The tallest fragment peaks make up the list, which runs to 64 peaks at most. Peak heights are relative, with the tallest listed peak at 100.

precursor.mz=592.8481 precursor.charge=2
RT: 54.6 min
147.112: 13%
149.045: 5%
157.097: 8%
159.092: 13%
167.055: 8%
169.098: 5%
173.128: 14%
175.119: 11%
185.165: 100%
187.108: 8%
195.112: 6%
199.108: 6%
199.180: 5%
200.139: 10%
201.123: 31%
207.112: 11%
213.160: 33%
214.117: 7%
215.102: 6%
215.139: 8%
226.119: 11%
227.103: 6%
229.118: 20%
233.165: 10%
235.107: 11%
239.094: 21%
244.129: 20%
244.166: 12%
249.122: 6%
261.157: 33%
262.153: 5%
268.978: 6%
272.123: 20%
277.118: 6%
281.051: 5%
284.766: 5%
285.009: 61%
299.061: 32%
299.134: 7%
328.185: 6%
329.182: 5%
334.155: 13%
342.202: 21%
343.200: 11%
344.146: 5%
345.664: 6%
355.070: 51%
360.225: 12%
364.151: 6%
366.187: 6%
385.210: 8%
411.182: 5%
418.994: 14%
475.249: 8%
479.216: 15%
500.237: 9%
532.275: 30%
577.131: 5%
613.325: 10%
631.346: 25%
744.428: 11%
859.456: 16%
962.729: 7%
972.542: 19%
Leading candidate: VILDIVGDVNK
P(correct): 0.99
PTMs: none | Elemental formula: C53H93N13O17 | Calculated monoisotopic mass: 1183.6812 Da | Precursor error: +0.3 ppm | Cleavages seen: 9 of 10 | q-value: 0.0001 | Measured neutral mass: 1183.682 Da | Residues the ladder does not order: V1-I2
Peak labels:
- 147.112: y1
- 185.165: a2
- 213.160: b2
- 244.129: y2-NH3
- 261.157: y2
- 272.123: internal VGD
- 328.185: internal DIV
- 342.202: internal ILD
- 343.200: y3-NH3
- 360.225: y3
- 385.210: internal DIVG
- 475.249: y4
- 532.275: y5
- 613.325: y6-H2O
- 631.346: y6
- 744.428: y7
- 859.456: y8
- 972.542: y9

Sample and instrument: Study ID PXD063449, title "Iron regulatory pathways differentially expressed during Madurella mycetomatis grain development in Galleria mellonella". Material from Madurella mycetomatis was analysed. Conditions of this sample: strain: MM55; material: mycelia; treatment: iron limitation; time: 7 days; medium: iron-deplete yeast nitrogen base with glucose and glutamine, pH 6.5; extract: SDS lysate, FASP tryptic digest. Digestion protease: trypsin. Acquisition details: instrument Q Exactive, fragmentation HCD.